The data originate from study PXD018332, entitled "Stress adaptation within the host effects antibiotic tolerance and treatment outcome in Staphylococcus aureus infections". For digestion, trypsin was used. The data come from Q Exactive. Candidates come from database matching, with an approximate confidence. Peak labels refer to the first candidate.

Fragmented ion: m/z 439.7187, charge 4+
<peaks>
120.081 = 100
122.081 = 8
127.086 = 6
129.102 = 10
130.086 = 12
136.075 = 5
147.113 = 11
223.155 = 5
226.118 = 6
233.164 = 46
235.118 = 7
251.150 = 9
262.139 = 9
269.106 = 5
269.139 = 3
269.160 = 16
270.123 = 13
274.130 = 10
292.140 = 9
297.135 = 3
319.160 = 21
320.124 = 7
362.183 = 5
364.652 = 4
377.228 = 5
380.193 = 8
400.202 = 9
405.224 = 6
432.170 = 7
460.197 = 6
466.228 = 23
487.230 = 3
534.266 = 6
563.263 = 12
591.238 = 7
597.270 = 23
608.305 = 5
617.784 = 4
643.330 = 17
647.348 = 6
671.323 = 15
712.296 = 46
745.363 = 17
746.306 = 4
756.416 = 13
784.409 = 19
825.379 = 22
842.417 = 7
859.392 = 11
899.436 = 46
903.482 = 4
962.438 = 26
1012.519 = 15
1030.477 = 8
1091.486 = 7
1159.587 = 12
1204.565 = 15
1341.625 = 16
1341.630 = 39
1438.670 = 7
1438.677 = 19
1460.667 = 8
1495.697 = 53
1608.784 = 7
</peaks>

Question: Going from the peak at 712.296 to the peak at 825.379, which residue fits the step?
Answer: A difference of 113.083 is observed; it matches leucine or isoleucine (L/I), residue mass 113.084.

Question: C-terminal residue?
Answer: Lysine, written K.

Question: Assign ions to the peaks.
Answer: imm. F at 120.081 | y1-H2O+ at 129.102 | y1-NH3+ at 130.086 | y1+ at 147.113 | int. HL-CO at 223.155 | a2+ at 233.164 | int. PH at 235.118 | int. HL at 251.150 | y2+ at 262.139 | int. GPH at 292.140 | y3+ at 319.160 | int. FGD at 320.124 | int. HLE-H2O at 362.183 | int. HLE at 380.193 | int. IGPH at 405.224 | y4+ at 466.228 | y5+ at 597.270 | y6+ at 712.296 | y7+ at 825.379 | y8+ at 962.438 | y9+ at 1091.486 | b10+ at 1159.587 | y10+ at 1204.565 | y11+ at 1341.625 | y12+ at 1438.677 | y13+ at 1495.697 | y14+ at 1608.784

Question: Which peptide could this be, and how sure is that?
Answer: FIGPHLEHLDMFGDK, very high

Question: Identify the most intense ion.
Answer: Assignment for m/z 120.081: imm. F, i.e. the immonium ion of phenylalanine.